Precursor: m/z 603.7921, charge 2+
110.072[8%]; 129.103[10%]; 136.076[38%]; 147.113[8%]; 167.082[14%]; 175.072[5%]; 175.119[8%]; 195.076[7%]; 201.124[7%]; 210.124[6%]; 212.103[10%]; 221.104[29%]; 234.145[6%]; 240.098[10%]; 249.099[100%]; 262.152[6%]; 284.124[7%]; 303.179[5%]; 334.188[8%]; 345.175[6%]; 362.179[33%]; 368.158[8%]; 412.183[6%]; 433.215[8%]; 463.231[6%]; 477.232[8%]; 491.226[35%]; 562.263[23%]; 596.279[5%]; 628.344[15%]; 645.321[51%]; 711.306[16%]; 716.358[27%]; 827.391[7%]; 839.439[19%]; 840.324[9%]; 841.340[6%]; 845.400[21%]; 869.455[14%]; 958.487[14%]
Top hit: (pyro)-QHLEAPADQSK
Match confidence: 99%
Theoretical neutral mass: 1205.5677 Da
Error: +1.6 ppm
Share of listed intensity explained: 66%
Bond coverage: 7 of 10
Source protein: Small ribosomal subunit protein mS23 (MRPS23, Q9Y3D9)
Position in protein: 175-185
Neutral mass: 1205.570 Da
Residues whose order the peaks leave open: Q1-H2, P6-A7, D8-Q9
Peak labels: b2+ = 249.099 | y6+ = 645.321 | b4+ = 491.226 | b3+ = 362.179 | a2+ = 221.104 | y7+ = 716.358 | b5+ = 562.263 | y8+ = 845.400 | y9+ = 958.487 | y1-H2O+ = 129.103 | y1+ = 147.113 | y4+ = 477.232 | immonium H = 110.072 | a3+ = 334.188 | y8-H2O+ = 827.391 | PAD internal = 284.124 | y2+ = 234.145 | y3-NH3+ = 345.175 | PADQ internal = 412.183 | a4+ = 463.231

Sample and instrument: The sample is from Homo sapiens. Experimental condition: strain: HEK293T; material: cells; method: Q Exactive, data-dependent MS/MS. Fragmentation was carried out by HCD.